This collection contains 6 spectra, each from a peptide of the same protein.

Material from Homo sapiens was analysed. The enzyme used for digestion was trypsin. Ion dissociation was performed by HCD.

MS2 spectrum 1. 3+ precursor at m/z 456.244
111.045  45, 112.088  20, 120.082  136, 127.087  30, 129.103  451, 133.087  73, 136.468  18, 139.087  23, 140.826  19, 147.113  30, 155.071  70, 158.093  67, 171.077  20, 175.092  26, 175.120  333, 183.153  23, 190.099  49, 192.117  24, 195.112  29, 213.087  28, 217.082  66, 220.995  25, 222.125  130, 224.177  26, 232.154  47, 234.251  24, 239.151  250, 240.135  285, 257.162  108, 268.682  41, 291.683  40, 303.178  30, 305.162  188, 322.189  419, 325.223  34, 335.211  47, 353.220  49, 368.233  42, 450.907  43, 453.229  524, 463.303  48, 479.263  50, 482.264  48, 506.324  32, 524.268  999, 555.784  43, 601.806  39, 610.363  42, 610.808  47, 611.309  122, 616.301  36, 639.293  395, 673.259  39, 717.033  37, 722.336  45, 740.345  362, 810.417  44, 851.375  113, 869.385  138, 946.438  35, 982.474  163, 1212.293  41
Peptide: KQKLETDAMFR [0.99]
Peak assignments: 175.120 = y1 +R | 322.189 = y2 +F | 453.229 = y3 +M | 524.268 = y4 +A | 639.293 = y5 +D | 740.345 = y6 +T | 869.385 = y7 +E | 982.474 = y8 +L | 555.784 = y9²⁺ +K | 257.162 = b2 +KQ | 158.093 = y1-NH3 | 305.162 = y2-NH3 | 722.336 = y6-H2O | 851.375 = y7-H2O | 610.808 = y10-H2O²⁺ | 611.309 = y10-NH3²⁺ | 239.151 = b2-H2O | 240.135 = b2-NH3 | 368.233 = b3-NH3 | 610.363 = b5-NH3 | 217.082 = internal-TD | 112.088 = immonium R-NH3 | 120.082 = immonium F

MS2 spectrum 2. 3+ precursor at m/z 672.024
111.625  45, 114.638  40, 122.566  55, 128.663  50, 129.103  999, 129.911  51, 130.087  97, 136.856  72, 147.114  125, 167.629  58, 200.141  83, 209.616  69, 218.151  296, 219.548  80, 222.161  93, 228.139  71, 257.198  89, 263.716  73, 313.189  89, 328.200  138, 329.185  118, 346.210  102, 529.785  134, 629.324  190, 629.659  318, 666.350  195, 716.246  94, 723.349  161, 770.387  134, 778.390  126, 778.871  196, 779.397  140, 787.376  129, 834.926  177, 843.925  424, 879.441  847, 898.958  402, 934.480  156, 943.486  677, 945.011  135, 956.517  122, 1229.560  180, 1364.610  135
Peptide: KKAIQEEEERDQALQAK [0.99]
Peak assignments: 147.114 = y1 +K | 218.151 = y2 +A | 346.210 = y3 +Q | 529.785 = y9²⁺ | 723.349 = y12²⁺ +EEE | 787.376 = y13²⁺ +Q | 843.925 = y14²⁺ +I | 879.441 = y15²⁺ +A | 943.486 = y16²⁺ +K | 629.324 = y16³⁺ | 257.198 = b2 +KK | 129.103 = b2²⁺ | 956.517 = b8 | 778.390 = b13²⁺ | 834.926 = b14²⁺ +L | 898.958 = b15²⁺ +Q | 934.480 = b16²⁺ +A | 130.087 = y1-NH3 | 200.141 = y2-H2O | 328.200 = y3-H2O | 329.185 = y3-NH3 | 778.871 = y13-NH3²⁺ | 666.350 = prec-NH3³⁺ | 313.189 = internal-AIQ | 629.659 = y16³⁺+i

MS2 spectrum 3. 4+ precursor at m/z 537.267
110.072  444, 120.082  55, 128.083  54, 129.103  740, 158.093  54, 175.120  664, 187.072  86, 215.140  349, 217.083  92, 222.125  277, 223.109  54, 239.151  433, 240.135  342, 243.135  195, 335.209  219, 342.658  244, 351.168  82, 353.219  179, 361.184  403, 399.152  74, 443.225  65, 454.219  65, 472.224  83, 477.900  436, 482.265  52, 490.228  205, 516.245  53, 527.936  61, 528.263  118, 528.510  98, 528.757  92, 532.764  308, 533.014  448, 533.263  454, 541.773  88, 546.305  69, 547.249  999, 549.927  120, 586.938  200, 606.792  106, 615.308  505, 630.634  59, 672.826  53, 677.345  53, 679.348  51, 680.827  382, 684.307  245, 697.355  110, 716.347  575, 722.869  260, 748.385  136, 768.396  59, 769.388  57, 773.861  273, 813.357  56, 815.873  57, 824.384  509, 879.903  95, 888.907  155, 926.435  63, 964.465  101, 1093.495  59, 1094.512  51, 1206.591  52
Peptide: QKLETDAMFRLEHGEADR [0.99]
Peak assignments: 175.120 = y1 +R | 361.184 = y3 +AD | 490.228 = y4 +E | 547.249 = y5 +G | 684.307 = y6 +H | 342.658 = y6²⁺ | 813.357 = y7 +E | 926.435 = y8 +L | 541.773 = y9²⁺ +R | 615.308 = y10²⁺ +F | 680.827 = y11²⁺ +M | 454.219 = y11³⁺ | 716.347 = y12²⁺ +A | 477.900 = y12³⁺ | 773.861 = y13²⁺ +D | 516.245 = y13³⁺ | 824.384 = y14²⁺ +T | 549.927 = y14³⁺ | 888.907 = y15²⁺ +E | 630.634 = y16³⁺ +L | 532.764 = b9²⁺ | 158.093 = y1-NH3 | 533.263 = y9-NH3²⁺ | 606.792 = y10-NH3²⁺ | 815.873 = y14-NH3²⁺ | 879.903 = y15-H2O²⁺ | 239.151 = b2-H2O | 240.135 = b2-NH3 | 353.219 = b3-NH3 | 482.265 = b4-NH3 | 697.355 = b6-H2O | 768.396 = b7-H2O | 722.869 = b12-H2O²⁺ | 533.014 = prec-NH3⁴⁺ | 187.072 = internal-DA | 215.140 = internal-LE-CO | 217.083 = internal-TD | 243.135 = internal-LE | 546.305 = internal-FRLE | 110.072 = immonium H | 120.082 = immonium F

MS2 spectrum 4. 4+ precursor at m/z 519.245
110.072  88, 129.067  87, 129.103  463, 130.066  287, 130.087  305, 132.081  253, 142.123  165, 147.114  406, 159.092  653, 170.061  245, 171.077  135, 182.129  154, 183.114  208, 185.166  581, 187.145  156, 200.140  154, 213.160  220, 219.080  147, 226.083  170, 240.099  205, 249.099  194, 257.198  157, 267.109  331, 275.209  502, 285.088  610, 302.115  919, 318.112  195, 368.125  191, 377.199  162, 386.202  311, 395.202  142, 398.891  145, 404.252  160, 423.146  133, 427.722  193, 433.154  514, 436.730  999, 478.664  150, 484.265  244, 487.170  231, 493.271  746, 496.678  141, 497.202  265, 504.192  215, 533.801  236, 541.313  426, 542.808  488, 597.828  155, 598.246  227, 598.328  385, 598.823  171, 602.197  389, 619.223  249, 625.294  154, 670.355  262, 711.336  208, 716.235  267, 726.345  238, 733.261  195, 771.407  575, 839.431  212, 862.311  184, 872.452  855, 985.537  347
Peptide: WDMADNEQVLTTEHEKK [0.99]
Peak assignments: 147.114 = y1 +K | 275.209 = y2 +K | 404.252 = y3 +E | 541.313 = y4 +H | 670.355 = y5 +E | 771.407 = y6 +T | 386.202 = y6²⁺ | 872.452 = y7 +T | 436.730 = y7²⁺ | 985.537 = y8 +L | 493.271 = y8²⁺ | 542.808 = y9²⁺ +V | 302.115 = b2 +WD | 433.154 = b3 +M | 504.192 = b4 +A | 619.223 = b5 +D | 733.261 = b6 +N | 862.311 = b7 +E | 129.103 = y1-H2O | 130.087 = y1-NH3 | 257.198 = y2-H2O | 377.199 = y6-H2O²⁺ | 427.722 = y7-H2O²⁺ | 484.265 = y8-H2O²⁺ | 533.801 = y9-H2O²⁺ | 597.828 = y10-H2O²⁺ | 598.328 = y10-NH3²⁺ | 716.235 = b6-NH3 | 185.166 = internal-VL-CO | 213.160 = internal-VL | 249.099 = internal-EH-H2O | 267.109 = internal-EH | 318.112 = internal-DMA | 395.202 = internal-HEK | 497.202 = internal-TEHE | 110.072 = immonium H | 159.092 = immonium W

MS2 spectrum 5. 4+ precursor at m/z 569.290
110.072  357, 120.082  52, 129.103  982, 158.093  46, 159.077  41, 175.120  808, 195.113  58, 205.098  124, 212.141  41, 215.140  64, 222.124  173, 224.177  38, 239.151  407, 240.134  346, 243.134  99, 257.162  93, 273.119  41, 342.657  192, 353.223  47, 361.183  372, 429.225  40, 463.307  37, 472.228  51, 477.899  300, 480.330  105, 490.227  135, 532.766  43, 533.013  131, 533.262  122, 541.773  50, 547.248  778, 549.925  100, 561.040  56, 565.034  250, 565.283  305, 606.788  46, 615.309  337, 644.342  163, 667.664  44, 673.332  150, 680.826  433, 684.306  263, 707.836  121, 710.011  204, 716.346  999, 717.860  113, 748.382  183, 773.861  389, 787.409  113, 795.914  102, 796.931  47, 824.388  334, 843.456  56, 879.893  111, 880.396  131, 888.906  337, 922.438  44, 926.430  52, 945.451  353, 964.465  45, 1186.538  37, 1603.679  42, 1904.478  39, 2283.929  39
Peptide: KQKLETDAMFRLEHGEADR [0.99]
Peak assignments: 175.120 = y1 +R | 361.183 = y3 +AD | 490.227 = y4 +E | 547.248 = y5 +G | 684.306 = y6 +H | 342.657 = y6²⁺ | 926.430 = y8 +LE | 541.773 = y9²⁺ +R | 615.309 = y10²⁺ +F | 680.826 = y11²⁺ +M | 716.346 = y12²⁺ +A | 477.899 = y12³⁺ | 773.861 = y13²⁺ +D | 824.388 = y14²⁺ +T | 549.925 = y14³⁺ | 888.906 = y15²⁺ +E | 945.451 = y16²⁺ +L | 673.332 = y17³⁺ +K | 257.162 = b2 +KQ | 843.456 = b7 | 795.914 = b13²⁺ | 158.093 = y1-NH3 | 273.119 = y2-NH3 | 532.766 = y9-H2O²⁺ | 533.262 = y9-NH3²⁺ | 606.788 = y10-NH3²⁺ | 707.836 = y12-NH3²⁺ | 879.893 = y15-H2O²⁺ | 880.396 = y15-NH3²⁺ | 239.151 = b2-H2O | 240.134 = b2-NH3 | 480.330 = b4-H2O | 787.409 = b13-NH3²⁺ | 565.034 = prec-NH3⁴⁺ | 215.140 = internal-LE-CO | 243.134 = internal-LE | 110.072 = immonium H | 120.082 = immonium F | 565.283 = prec-NH3⁴⁺+i

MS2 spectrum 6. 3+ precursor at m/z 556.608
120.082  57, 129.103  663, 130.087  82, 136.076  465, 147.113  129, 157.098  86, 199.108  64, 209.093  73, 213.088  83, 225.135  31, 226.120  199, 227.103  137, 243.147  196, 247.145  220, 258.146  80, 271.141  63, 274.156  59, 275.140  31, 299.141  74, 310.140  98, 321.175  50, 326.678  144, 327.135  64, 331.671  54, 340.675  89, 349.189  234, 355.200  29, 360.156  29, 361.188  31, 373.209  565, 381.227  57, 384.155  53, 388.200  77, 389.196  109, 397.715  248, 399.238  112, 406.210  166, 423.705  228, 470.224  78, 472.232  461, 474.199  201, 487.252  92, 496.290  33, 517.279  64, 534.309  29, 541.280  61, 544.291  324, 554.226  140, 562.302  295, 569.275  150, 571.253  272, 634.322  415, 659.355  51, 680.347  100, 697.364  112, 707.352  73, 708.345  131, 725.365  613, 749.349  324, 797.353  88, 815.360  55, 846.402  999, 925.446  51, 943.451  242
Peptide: GVNKYYPPDFNPEK [0.99]
Peak assignments: 147.113 = y1 +K | 373.209 = y3 +PE | 487.252 = y4 +N | 634.322 = y5 +F | 749.349 = y6 +D | 846.402 = y7 +P | 423.705 = y7²⁺ | 943.451 = y8 +P | 472.232 = y8²⁺ | 157.098 = b2 +GV | 271.141 = b3 +N | 399.238 = b4 +K | 562.302 = b5 +Y | 725.365 = b6 +Y | 130.087 = y1-NH3 | 258.146 = y2-H2O | 355.200 = y3-H2O | 470.224 = y4-NH3 | 925.446 = y8-H2O | 381.227 = b4-H2O | 544.291 = b5-H2O | 707.352 = b6-H2O | 708.345 = b6-NH3 | 129.103 = a2 | 243.147 = a3 | 534.309 = a5 | 199.108 = internal-PE-CO | 209.093 = internal-PE-H2O | 213.088 = internal-PD | 227.103 = internal-PE | 299.141 = internal-YY-CO | 310.140 = internal-PPD | 327.135 = internal-YY | 360.156 = internal-PDF | 406.210 = internal-NKY | 474.199 = internal-PDFN | 569.275 = internal-NKYY | 571.253 = internal-PPDFN | 120.082 = immonium F | 136.076 = immonium Y

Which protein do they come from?
Probable splicing factor YJU2B (YJU2B, P13994).

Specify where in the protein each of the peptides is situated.
GVNKYYPPDFNPEK (6-19), WDMADNEQVLTTEHEKK (122-138), KQKLETDAMFR (138-148), KQKLETDAMFRLEHGEADR (138-156), QKLETDAMFRLEHGEADR (139-156), KKAIQEEEERDQALQAK (194-210).

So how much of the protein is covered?
17% of the protein: 66 of 396 residues.